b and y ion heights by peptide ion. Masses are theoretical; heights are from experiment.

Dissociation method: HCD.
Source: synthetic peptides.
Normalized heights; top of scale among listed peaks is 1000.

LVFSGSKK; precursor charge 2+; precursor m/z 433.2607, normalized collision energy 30
147.113;208 (y1)
213.160;267 (b2)
275.208;91 (y2)
327.184;68 (y6++)
362.240;15 (y3)
376.719;19 (y7++)
419.261;76 (y4)
506.293;195 (y5)
653.362;1000 (y6)
752.430;166 (y7)

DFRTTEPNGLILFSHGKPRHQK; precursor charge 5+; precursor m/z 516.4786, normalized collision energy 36
147.113;1000 (y1)
263.103;71 (b2)
275.171;51 (y2)
284.172;34 (y7+++)
329.858;75 (y8+++)
358.869;42 (y9+++)
397.243;44 (y6++)
407.892;107 (y10+++)
419.204;115 (b3)
425.754;143 (y7++)
445.586;187 (y11+++)
483.281;281 (y12+++)
494.283;503 (y8++)
520.251;100 (b4)
537.799;574 (y9++)
539.983;106 (y14+++)
568.331;44 (y4)
610.348;191 (y16+++)
611.334;927 (y10++)
621.299;297 (b5)
665.384;349 (y5)
667.876;846 (y11++)
724.418;598 (y12++)
750.342;698 (b6)
793.479;59 (y6)
809.470;99 (y14++)
850.501;220 (y7)
866.492;129 (y15++)
987.560;47 (y8)

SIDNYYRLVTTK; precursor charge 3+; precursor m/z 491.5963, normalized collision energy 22
147.113;4 (y1)
201.123;76 (b2)
248.160;4 (y2)
316.150;8 (b3)
349.208;6 (y3)
359.235;3 (y6++)
430.193;2 (b4)
440.766;11 (y7++)
448.277;2 (y4)
456.714;1 (b7++)
513.256;3 (b8++)
522.298;14 (y8++)
561.361;2 (y5)
579.319;61 (y9++)
593.257;2 (b5)
636.833;1000 (y10++)
693.375;25 (y11++)
880.525;1 (y7)
1025.505;4 (b8)

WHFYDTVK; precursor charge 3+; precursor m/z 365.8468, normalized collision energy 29
147.113;1000 (y1)
174.118;15 (y3++)
246.181;417 (y2)
324.146;640 (b2)
347.229;438 (y3)
462.256;561 (y4)
471.214;558 (b3)
625.319;120 (y5)
634.277;55 (b4)
749.304;34 (b5)
772.388;75 (y6)

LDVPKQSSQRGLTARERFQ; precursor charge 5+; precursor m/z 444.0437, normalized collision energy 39
147.076;359 (y1)
229.118;156 (b2)
294.145;58 (y2)
368.198;22 (y5++)
403.717;43 (y6++)
428.232;25 (b8++)
450.246;159 (y3)
454.241;66 (y7++)
454.585;40 (y11+++)
483.595;103 (y12+++)
510.783;42 (y8++)
512.606;333 (y13+++)
539.294;301 (y9++)
555.292;893 (y14+++)
579.289;105 (y4)
597.991;1000 (y15+++)
598.823;29 (b11++)
630.342;727 (y16+++)
663.364;40 (y17+++)
724.889;29 (y12++)
741.407;37 (b14++)
768.406;96 (y13++)
832.435;145 (y14++)
896.482;43 (y15++)
1035.564;36 (b18++)

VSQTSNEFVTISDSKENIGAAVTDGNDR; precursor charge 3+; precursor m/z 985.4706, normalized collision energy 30
175.119;262 (y1)
187.108;64 (b2)
315.166;44 (b3)
416.214;79 (b4)
461.210;674 (y4)
576.237;104 (y5)
677.285;340 (y6)
730.360;57 (y14++)
773.876;115 (y15++)
776.353;298 (y7)
831.390;65 (y16++)
847.390;282 (y8)
874.906;118 (y17++)
918.428;200 (y9)
931.448;99 (y18++)
975.449;1000 (y10)
981.972;299 (y19++)
1031.506;110 (y20++)
1088.533;182 (y11)
1105.040;140 (y21++)
1169.562;78 (y22++)
1202.576;226 (y12)
1226.583;97 (y23++)
1270.099;70 (y24++)
1320.623;94 (y25++)
1331.619;235 (y13)
1390.646;30 (b27++)
1459.714;46 (y14)
1546.746;78 (y15)
1661.773;29 (y16)
1748.805;139 (y17)
1861.889;34 (y18)
1962.936;31 (y19)

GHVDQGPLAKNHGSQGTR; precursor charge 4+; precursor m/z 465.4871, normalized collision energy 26
175.119;99 (y1)
195.088;812 (b2)
269.124;61 (b5++)
294.156;223 (b3)
297.635;108 (b6++)
303.154;80 (y6++)
333.188;122 (y3)
346.162;202 (b7++)
371.683;63 (y7++)
409.183;244 (b4)
418.883;106 (b12+++)
422.562;713 (y12+++)
437.890;209 (b13+++)
438.222;241 (b9++)
441.569;220 (y13+++)
466.901;194 (b14+++)
484.255;264 (y14+++)
492.752;311 (y9++)
522.597;392 (y15+++)
528.271;989 (y10++)
537.242;185 (b5)
548.279;114 (y5)
555.620;1000 (y16+++)
584.813;472 (y11++)
594.263;668 (b6)
605.300;407 (y6)
633.339;625 (y12++)
661.850;289 (y13++)

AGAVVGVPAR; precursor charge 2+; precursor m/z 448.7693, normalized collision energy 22
129.066;11 (b2)
175.119;6 (y1)
200.103;241 (b3)
299.171;455 (b4)
299.687;30 (y6++)
343.209;184 (y3)
349.221;52 (y7++)
384.740;10 (y8++)
398.240;188 (b5)
442.277;84 (y4)
455.261;49 (b6)
499.299;1000 (y5)
554.330;46 (b7)
598.367;865 (y6)
697.436;93 (y7)
768.473;16 (y8)

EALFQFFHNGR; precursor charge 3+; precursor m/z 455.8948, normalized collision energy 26
175.119;270 (y1)
242.125;230 (y4++)
315.659;104 (y5++)
346.183;110 (y3)
389.193;545 (y6++)
453.222;397 (y7++)
483.242;409 (y4)
526.757;1000 (y8++)
583.299;266 (y9++)
630.311;312 (y5)
777.379;409 (y6)

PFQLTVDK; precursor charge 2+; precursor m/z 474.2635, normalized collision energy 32
147.113;402 (y1)
245.128;603 (b2)
262.140;508 (y2)
352.203;13 (y6++)
361.208;244 (y3)
373.187;578 (b3)
425.737;41 (y7++)
462.256;473 (y4)
486.271;122 (b4)
575.340;520 (y5)
587.319;67 (b5)
686.387;508 (b6)
703.398;767 (y6)
801.414;40 (b7)
850.467;1000 (y7)

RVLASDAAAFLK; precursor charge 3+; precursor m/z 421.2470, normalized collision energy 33
147.113;558 (y1)
204.136;48 (y3++)
256.177;164 (b2)
260.197;380 (y2)
264.169;25 (b5++)
369.261;521 (b3)
407.265;246 (y3)
440.298;435 (b4)
478.302;361 (y4)
527.330;188 (b5)
549.340;420 (y5)
620.377;219 (y6)
642.357;1000 (b6)
713.394;206 (b7)
735.404;91 (y7)
822.436;34 (y8)

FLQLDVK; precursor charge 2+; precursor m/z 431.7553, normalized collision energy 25
147.113;62 (y1)
246.181;311 (y2)
261.160;252 (b2)
301.679;17 (y5++)
358.221;59 (y6++)
361.208;61 (y3)
389.218;91 (b3)
474.292;189 (y4)
502.302;6 (b4)
602.351;1000 (y5)
617.329;38 (b5)
715.435;323 (y6)

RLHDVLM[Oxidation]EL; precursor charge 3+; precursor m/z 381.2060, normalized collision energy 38
132.102;272 (y1)
204.129;124 (b3++)
261.643;1000 (b4++)
270.192;85 (b2)
311.177;372 (b5++)
367.719;45 (b6++)
407.251;97 (b3)
522.278;946 (b4)
621.347;525 (b5)
734.431;161 (b6)